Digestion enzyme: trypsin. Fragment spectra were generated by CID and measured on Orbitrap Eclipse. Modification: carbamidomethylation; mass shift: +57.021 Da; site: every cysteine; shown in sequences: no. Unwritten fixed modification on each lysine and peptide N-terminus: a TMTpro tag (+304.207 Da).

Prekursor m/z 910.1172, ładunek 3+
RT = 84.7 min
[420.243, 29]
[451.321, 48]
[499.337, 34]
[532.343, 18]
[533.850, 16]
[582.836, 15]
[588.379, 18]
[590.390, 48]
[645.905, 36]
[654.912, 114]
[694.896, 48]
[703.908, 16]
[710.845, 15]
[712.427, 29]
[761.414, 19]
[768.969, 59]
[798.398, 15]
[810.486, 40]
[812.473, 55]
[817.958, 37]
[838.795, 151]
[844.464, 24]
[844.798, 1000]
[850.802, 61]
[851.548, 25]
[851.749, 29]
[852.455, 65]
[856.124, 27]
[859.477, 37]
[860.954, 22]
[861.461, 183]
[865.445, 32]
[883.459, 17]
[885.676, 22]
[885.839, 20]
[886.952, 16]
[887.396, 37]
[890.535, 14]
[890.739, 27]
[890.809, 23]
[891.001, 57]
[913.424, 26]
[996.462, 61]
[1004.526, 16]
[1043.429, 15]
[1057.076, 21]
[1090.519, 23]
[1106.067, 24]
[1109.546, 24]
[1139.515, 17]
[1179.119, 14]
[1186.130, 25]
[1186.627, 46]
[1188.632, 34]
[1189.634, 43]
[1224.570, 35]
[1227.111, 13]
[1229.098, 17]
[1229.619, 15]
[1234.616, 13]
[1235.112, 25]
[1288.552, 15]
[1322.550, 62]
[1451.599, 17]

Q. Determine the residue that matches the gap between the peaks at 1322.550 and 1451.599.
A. That is a gap of 129.049, so it matches glutamate (E) (residue mass 129.043).

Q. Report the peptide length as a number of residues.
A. 14 amino acid residues.

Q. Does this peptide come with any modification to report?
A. Yes: phosphorylation on T6 and phosphorylation on S11.

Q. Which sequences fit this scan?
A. DNTYDT(+79.97)LDELS(+79.97)NKK
Confidence in the match: 0.99

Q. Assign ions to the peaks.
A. 451.321 y1, 499.337 y3^2, 582.836 y4^2, 703.908 y6^2, 761.414 y7^2, 817.958 y8^2, 420.243 b1, 798.398 b4, 913.424 b5, 1322.550 b8, 1451.599 b9, 1139.515 b13^2, 533.850 y4-98^2, 590.390 y5-98^2, 654.912 y6-98^2, 694.896 y6-18^2, 712.427 y7-98^2, 768.969 y8-98^2, 859.477 y9-98^2, 1106.067 y13-98^2, 996.462 b6-98, 1109.546 b7-98, 1224.570 b8-98, 1090.519 b13-98^2

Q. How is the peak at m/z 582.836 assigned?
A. The peak at m/z 582.836 comes from y4^2, that is, the last 4 residues (SNKK), charge 2+.